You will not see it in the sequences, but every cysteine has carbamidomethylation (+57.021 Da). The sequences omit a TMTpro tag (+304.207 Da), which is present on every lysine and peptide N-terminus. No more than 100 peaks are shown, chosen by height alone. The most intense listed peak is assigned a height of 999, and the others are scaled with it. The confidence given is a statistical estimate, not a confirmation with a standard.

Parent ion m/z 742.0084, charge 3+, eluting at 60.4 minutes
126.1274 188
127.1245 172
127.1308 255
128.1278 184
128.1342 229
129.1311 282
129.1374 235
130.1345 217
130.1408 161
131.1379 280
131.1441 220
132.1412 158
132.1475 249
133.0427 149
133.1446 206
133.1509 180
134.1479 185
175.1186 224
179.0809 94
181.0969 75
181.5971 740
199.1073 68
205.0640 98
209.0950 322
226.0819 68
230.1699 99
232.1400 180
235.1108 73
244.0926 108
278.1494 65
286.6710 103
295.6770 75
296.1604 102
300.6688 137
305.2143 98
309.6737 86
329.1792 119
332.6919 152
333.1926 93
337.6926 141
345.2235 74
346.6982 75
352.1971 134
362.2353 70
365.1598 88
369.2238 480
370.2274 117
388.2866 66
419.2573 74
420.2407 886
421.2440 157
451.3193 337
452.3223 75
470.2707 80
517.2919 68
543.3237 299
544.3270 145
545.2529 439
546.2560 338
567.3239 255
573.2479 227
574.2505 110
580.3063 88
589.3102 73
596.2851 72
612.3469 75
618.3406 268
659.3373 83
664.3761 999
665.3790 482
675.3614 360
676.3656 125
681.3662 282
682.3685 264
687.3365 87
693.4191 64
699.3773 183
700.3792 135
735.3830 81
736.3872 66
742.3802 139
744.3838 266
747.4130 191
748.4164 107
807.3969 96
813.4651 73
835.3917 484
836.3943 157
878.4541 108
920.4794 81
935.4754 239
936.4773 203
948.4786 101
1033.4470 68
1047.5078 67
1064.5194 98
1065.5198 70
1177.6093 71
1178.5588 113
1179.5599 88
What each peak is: 175.1186: y1+ +R | 369.2238: y3+ +PP | 470.2707: y4+ +T | 567.3239: y5+ +P | 664.3761: y6+ +P | 332.6919: y6++ | 1033.4470: y9+ +GMT(+79.97) | 420.2407: b1+ +D | 517.2919: b2+ +P | 618.3406: b3+ +T | 675.3614: b4+ +G | 835.3917: b5+ +C | 948.4786: b6+ +L | 352.1971: y3-NH3+ | 747.4130: y7-H3PO4+ | 878.4541: y8-H3PO4+ | 935.4754: y9-H3PO4+ | 1064.5194: y10-H3PO4+ | 1178.5588: y11-H3PO4+ | 807.3969: a5+ | 920.4794: a6+ | 181.0969: internal-PT-H2O | 199.1073: internal-PT | 226.0819: internal-NE-H2O | 244.0926: internal-NE | 278.1494: internal-PPT-H2O | 296.1604: internal-PPT | 133.0427: imm(C(cam)) | 305.2143: intact tag | 126.1274: tag reporter | 127.1245: tag reporter | 127.1308: tag reporter | 128.1278: tag reporter | 128.1342: tag reporter | 129.1311: tag reporter | 129.1374: tag reporter | 130.1345: tag reporter | 130.1408: tag reporter | 131.1379: tag reporter | 131.1441: tag reporter | 132.1412: tag reporter | 132.1475: tag reporter | 133.1446: tag reporter | 133.1509: tag reporter | 134.1479: tag reporter | 333.1926: y6++ isotope | 370.2274: y3+ isotope | 421.2440: b1+ isotope | 665.3790: y6+ isotope | 676.3656: b4+ isotope | 748.4164: y7-H3PO4+ isotope | 836.3943: b5+ isotope | 936.4773: y9-H3PO4+ isotope | 1065.5198: y10-H3PO4+ isotope | 1179.5599: y11-H3PO4+ isotope
Suggested sequence: DPTGCLNEGMT(+79.97)PPTPPR, 0.99
Formula: C84[13C]7H148N23[15N]2O33PS2
Mass error: +0.3 ppm
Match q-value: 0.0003
Protein match: Kalirin (Kalrn, A2CG49)
Taxon: Mus musculus
Measured neutral mass: 2223.003 Da

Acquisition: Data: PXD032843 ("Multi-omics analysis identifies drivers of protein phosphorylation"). The sample was obtained from Mus musculus. Sample conditions: strain: Collaborative Cross strains (mixed in multiplex); material: heart; treatment: fasted 6 hours; extract: Fe-NTA phosphopeptide enrichment; multiplexed samples: male and female mice of 58 Collaborative Cross strains plus pooled reference. Protease used: trypsin. Fragmentation = HCD.